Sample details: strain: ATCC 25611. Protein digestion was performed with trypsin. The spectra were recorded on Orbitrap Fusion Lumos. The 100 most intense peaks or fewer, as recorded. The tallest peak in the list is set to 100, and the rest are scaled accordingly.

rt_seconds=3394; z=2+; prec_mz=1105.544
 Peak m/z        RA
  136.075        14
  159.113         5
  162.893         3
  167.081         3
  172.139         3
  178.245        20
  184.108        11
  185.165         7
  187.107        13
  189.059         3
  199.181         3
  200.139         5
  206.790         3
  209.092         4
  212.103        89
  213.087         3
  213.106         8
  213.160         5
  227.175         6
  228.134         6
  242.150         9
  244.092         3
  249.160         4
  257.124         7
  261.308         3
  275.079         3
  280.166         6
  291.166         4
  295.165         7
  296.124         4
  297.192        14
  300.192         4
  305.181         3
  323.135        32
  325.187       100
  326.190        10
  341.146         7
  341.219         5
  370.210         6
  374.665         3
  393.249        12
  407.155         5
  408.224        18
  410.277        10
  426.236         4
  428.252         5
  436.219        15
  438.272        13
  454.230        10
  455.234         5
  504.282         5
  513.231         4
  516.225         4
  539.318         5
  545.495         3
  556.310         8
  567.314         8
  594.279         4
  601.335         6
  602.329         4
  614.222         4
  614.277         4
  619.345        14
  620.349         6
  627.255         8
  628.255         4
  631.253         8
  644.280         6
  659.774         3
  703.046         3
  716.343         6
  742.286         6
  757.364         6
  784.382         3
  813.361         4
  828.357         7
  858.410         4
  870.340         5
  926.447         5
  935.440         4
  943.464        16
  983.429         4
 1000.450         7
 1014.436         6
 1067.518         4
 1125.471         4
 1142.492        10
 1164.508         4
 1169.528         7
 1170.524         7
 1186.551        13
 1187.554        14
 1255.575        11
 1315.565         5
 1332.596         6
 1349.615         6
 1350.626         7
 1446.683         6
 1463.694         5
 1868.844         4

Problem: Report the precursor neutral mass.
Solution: Result 2209.073 Da; calc: (m/z − 1.00728) × 2.

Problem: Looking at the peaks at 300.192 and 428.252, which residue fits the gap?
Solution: Between the peaks lies a gap of 128.060, matching glutamine (Q), for which the residue mass is 128.059.

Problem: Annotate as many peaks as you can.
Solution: 136.075: immonium Y | 159.113: a2 | 187.107: b2 | 295.165: y2 | 300.192: b3 | 428.252: b4 | 504.282: y4-H2O | 556.310: b5 | 619.345: y5 | 620.349: y5 iso1 | 716.343: b6 | 813.361: b7-NH3 | 926.447: b8-NH3 | 943.464: b8 | 1169.528: b10-NH3 | 1170.524: b10-NH3 iso1 | 1186.551: b10 | 1187.554: b10 iso1 | 1332.596: b11-NH3 | 1349.615: b11 | 1350.626: b11 iso1

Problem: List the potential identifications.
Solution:
1) SVLQQC[Carbamidomethyl]NLNEYIEPNLIY [firm]

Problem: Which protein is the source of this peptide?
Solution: Hydrolase (CTM59_11390, A0A2M8M8C3), residues 183 to 200; number of other genes with the same peptide: 11.

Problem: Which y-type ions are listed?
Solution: y2 and y5.